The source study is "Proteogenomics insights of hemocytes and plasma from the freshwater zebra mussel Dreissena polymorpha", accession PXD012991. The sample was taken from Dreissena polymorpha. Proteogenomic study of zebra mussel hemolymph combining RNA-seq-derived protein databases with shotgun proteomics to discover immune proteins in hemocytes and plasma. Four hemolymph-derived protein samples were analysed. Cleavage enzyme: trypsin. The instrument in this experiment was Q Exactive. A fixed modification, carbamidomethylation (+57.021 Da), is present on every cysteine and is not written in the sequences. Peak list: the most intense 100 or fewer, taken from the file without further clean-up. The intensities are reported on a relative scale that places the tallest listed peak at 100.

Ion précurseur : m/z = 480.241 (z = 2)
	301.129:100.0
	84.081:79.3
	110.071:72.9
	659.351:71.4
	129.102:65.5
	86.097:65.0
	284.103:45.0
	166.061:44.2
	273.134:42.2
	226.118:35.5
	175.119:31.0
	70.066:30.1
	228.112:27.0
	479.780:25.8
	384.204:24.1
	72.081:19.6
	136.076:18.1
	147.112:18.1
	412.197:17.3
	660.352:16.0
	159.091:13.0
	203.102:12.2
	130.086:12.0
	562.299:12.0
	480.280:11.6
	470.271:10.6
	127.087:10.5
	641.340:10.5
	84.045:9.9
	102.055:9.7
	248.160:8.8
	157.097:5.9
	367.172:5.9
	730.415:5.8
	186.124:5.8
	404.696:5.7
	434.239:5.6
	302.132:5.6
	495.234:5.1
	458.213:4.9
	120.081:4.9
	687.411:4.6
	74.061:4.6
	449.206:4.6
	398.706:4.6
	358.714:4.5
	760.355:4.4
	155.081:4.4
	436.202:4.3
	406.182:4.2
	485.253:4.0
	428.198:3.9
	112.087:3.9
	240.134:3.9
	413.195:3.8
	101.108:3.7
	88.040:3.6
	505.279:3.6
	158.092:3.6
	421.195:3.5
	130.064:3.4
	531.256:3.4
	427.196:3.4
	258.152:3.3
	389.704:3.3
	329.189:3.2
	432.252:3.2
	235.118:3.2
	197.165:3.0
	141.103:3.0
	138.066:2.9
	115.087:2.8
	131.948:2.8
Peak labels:
147.11 → y1
248.16 → y2
434.24 → y3
505.28 → y4
562.30 → y5
659.35 → y6
398.71 → y7++
301.13 → b2
129.10 → y1-H2O
130.09 → y1-NH3
641.34 → y6-H2O
389.70 → y7-H2O++
273.13 → a2
226.12 → int(PGA)
412.20 → int(PGAW)
70.07 → imm(P)
74.06 → imm(T)
84.08 → imm(K-NH3)
101.11 → imm(K)
110.07 → imm(H)
136.08 → imm(Y)
159.09 → imm(W)
302.13 → b2 isotope
660.35 → y6 isotope
Matches:
#1 YHPGAWTK, probability 99%
PTMs: none | Chemical formula: C46H62N12O11 | Calculated monoisotopic mass: 958.4661 Da | Share of listed intensity explained: 57% | Cleavages seen: 7 of 7 | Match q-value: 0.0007 | Organism: Dreissena polymorpha